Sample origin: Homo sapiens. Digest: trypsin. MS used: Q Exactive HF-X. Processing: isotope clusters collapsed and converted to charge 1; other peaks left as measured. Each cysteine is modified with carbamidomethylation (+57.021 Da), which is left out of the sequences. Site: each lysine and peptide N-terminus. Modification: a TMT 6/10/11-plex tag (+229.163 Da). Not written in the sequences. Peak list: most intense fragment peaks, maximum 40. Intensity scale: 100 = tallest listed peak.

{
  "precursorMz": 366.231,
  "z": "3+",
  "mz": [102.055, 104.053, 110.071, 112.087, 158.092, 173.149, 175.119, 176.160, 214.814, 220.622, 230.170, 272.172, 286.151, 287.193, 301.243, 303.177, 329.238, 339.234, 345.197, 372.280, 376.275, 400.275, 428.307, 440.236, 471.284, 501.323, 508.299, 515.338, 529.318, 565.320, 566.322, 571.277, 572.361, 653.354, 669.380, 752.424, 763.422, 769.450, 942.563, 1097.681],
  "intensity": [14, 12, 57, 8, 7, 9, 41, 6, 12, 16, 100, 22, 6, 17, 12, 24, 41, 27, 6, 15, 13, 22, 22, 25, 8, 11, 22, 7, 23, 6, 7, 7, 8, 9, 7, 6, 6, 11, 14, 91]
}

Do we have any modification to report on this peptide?
No.

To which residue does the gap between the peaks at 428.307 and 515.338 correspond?
Subtraction gives 87.031, which matches the residue mass of serine (S) (87.032).

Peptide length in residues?
8 residues in total.

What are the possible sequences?
1. VVSGPRPR	near certain, 99%

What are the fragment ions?
y1: 175.12
y2: 272.17
y6: 669.38
b1: 329.24
b2: 428.31
b3: 515.34
b4: 572.36
y1-NH3: 158.09
y4-NH3: 508.30
y5-NH3: 565.32
a1: 301.24
imm. R-NH3: 112.09
intact tag: 230.17

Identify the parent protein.
Ubiquitin-like modifier-activating enzyme 7 (UBA7, P41226), residues 871 to 878.

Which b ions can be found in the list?
b1, b2, b3 and b4.

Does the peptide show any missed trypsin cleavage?
Missed cleavages: none.

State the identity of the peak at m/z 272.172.
That's y2 at m/z 272.172, in other words the last 2 residues (PR), charge 1+.